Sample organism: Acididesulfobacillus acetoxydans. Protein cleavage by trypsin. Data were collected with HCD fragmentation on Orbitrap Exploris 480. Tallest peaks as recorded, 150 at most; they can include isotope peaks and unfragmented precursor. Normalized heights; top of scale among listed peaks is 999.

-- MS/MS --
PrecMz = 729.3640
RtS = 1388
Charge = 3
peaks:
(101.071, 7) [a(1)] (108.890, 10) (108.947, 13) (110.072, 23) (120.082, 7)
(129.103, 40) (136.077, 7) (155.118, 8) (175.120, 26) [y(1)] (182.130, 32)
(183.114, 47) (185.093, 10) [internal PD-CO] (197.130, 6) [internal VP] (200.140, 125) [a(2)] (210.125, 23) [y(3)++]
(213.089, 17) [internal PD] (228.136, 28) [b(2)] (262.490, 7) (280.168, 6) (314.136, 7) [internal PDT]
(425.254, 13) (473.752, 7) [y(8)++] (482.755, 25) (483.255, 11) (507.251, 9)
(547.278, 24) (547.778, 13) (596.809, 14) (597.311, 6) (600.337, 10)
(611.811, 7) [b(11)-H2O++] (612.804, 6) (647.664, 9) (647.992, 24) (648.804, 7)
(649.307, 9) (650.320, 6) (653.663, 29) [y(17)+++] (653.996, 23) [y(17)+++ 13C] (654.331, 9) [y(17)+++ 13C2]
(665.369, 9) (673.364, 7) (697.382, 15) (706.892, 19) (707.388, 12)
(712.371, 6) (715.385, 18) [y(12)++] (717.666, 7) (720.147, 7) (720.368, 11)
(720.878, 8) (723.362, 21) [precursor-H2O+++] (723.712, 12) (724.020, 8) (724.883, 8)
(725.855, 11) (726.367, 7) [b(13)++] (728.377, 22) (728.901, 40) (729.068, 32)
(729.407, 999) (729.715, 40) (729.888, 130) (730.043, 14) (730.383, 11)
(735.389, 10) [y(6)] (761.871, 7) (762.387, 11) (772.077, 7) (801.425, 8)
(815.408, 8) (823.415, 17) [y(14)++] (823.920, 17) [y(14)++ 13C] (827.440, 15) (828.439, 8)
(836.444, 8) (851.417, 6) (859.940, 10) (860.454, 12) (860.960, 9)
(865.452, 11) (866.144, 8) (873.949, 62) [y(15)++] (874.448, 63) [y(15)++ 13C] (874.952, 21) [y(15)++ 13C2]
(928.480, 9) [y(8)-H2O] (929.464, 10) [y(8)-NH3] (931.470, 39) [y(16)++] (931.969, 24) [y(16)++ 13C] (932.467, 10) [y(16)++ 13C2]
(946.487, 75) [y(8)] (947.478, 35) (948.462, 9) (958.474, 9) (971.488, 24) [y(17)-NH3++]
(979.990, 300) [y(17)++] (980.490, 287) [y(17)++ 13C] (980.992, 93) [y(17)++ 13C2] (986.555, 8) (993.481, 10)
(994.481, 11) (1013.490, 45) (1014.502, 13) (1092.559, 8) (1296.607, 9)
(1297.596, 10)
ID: QVPDTSEVRIDPNTNTLMR [90%]
Chemical formula: C90H152N28O33S | Calculated monoisotopic mass: 2185.0797 Da | Error: -4.4 ppm | Explained intensity: 40% | Organism: Acididesulfobacillus acetoxydans | Neutral mass: 2185.070 Da | Residues the ladder does not order: Q1-V2, S6-E7, V8-D11, P12-N13, T14-T16, L17-M18